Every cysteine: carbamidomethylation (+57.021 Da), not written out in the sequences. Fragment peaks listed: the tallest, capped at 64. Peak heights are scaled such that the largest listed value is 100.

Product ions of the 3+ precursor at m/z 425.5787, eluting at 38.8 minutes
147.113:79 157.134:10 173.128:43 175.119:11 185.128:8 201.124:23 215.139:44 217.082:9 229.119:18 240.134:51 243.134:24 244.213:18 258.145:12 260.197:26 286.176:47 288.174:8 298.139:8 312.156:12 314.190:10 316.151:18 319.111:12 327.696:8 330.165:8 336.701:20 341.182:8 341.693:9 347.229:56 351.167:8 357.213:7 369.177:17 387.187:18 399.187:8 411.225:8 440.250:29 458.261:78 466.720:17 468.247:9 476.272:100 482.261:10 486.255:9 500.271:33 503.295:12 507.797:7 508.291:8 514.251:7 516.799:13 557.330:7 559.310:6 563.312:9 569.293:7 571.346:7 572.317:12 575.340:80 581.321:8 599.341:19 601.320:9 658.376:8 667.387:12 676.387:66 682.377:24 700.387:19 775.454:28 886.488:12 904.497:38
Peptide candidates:
1. LEKEVTVESIK	99%
Modified residues: none
Calculated mass: 1273.7129 Da
Mass error: +1.0 ppm
Explained intensity: 79%
Bond coverage: 10 of 10
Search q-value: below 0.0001
Taxon: Entamoeba histolytica
Neutral mass: 1273.714 Da
Residues whose order the peaks leave open: none
Peak identities: 147.113 y1, 173.128 VT-28 internal, 201.124 VT internal, 215.139 a2, 217.082 ES internal, 229.119 EV internal, 240.134 EK-18 internal, 243.134 b2, 258.145 EK internal, 260.197 y2, 288.174 y5^2, 298.139 VES-18 internal, 312.156 EVT-18 internal, 316.151 VES internal, 330.165 EVT internal, 341.693 b6-18^2, 347.229 y3, 357.213 KEV internal, 369.177 EKE-18 internal, 387.187 EKE internal, 458.261 y4-18, 476.272 y4, 482.261 b4-18, 486.255 EKEV internal, 500.271 b4, 507.797 y9-18^2, 508.291 y9-17^2, 516.799 y9^2, 557.330 y5-18, 571.346 a5, 572.317 y10-18^2, 575.340 y5, 581.321 y10^2, 599.341 b5, 658.376 y6-18, 676.387 y6, 682.377 b6-18, 700.387 b6, 775.454 y7, 886.488 y8-18, 904.497 y8

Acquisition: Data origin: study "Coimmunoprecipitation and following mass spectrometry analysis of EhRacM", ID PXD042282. Source species: Entamoeba histolytica HM-1:IMSS. Digestion of the proteins employed trypsin. The instrument was Orbitrap Fusion Lumos.